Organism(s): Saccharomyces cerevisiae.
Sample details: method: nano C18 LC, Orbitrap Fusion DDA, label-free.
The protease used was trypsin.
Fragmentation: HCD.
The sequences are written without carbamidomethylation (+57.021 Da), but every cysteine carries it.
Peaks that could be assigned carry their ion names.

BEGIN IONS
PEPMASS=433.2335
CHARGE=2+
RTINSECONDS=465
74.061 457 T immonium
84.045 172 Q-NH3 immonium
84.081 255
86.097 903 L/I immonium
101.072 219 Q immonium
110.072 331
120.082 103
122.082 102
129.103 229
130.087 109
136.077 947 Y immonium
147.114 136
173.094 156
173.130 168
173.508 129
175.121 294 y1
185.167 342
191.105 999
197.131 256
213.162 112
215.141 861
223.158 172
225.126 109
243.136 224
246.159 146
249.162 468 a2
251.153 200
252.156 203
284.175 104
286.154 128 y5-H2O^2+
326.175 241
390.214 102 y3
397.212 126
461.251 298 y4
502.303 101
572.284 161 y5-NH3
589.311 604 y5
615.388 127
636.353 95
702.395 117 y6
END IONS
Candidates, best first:
* YLQATNR | 0.99
Calculated monoisotopic mass: 864.4454 Da
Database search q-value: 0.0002
Protein match: Homocitrate dehydratase, mitochondrial (ACO2, P39533)
Protein positions: 303-309
Organism: Saccharomyces cerevisiae
Measured neutral mass: 864.452 Da